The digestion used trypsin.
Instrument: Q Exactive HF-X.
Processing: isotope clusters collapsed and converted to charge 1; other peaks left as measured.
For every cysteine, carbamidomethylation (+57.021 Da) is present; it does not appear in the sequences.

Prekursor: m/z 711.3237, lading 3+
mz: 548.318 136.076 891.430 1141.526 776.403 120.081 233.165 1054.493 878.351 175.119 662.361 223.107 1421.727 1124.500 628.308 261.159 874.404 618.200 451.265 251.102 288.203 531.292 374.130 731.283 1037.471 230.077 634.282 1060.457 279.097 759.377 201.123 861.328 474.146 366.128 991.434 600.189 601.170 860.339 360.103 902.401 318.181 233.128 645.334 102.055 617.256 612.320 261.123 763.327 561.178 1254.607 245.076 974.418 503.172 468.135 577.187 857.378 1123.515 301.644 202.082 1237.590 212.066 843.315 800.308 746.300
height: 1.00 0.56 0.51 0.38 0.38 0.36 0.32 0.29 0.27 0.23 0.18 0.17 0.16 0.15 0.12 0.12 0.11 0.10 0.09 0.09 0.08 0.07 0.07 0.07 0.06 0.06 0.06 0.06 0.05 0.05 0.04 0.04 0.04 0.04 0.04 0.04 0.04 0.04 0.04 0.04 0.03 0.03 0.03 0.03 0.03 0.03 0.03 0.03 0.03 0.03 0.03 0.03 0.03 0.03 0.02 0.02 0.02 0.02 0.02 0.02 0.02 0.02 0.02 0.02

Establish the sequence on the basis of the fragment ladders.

For the precursor at m/z 711.3237 in charge state 3+, the neutral mass is 2130.949 Da.

Reading the y ions from the C-terminus, with water plus a proton (19.018) as the start:
y1 175.119: +156.101 = R
y2 288.203: +113.084 = L/I
y3 451.265: +163.062 = Y
y4 548.318: +97.053 = P
y5 662.361: +114.043 = N
y6 776.403: +114.042 = N
y7 891.430: +115.027 = D
y8 1054.493: +163.063 = Y
y9 1141.526: +87.033 = S
y10 1254.607: +113.081 = L/I
From the last y ion up to MH+: 877.35 = an open gap

Start at 1.007 (a proton) and follow the b series from the N-terminus:
b2 261.159: +260.152 = a gap that may be F + L/I (this step gives no order)
b3 318.181: +57.022 = G
b(n) 634.282: +316.101 = an open gap
b(n) 763.327: +129.045 = E
b(n) 878.351: +115.024 = D
b(n) 991.434: +113.083 = L/I

Together the steps give [260.152 Da]G[316.101 Da]EDLSYDNNPYLR, with each open stretch written as its mass. Read L as L or I.

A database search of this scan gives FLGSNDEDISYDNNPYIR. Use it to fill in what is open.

FL accounts for the 260.152 gap (calc. 260.152).
SND accounts for the 316.101 gap (calc. 316.102).
Its calculated mass is 2130.949 Da, and the precursor gives 2130.949.

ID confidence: confident
Labelled peaks: 102.06 is imm(E), 120.08 is imm(F), 136.08 is imm(Y), 175.12 is y1, 201.12 is internal IS, 202.08 is internal SN, 223.11 is internal SY-CO, 230.08 is internal ND, 233.13 is internal PY-CO, 233.17 is a2, 245.08 is internal DE, 251.10 is internal SY, 261.12 is internal PY, 261.16 is b2, 279.10 is internal YD, 288.20 is y2, 318.18 is b3, 360.10 is internal DED, 366.13 is internal SYD, 374.13 is internal GSND, 451.27 is y3, 474.15 is internal NDED, 531.29 is y4-NH3, 548.32 is y4, 617.26 is b6-NH3, 634.28 is b6, 645.33 is y5-NH3, 662.36 is y5, 746.30 is b7-NH3, 759.38 is y6-NH3, 763.33 is b7, 776.40 is y6, 860.34 is b8-H2O, 861.33 is b8-NH3, 874.40 is y7-NH3, 878.35 is b8, 891.43 is y7, 991.43 is b9, 1037.47 is y8-NH3, 1054.49 is y8, 1060.46 is b10-H2O, 1123.52 is y9-H2O, 1124.50 is y9-NH3, 1141.53 is y9, 1237.59 is y10-NH3, 1254.61 is y10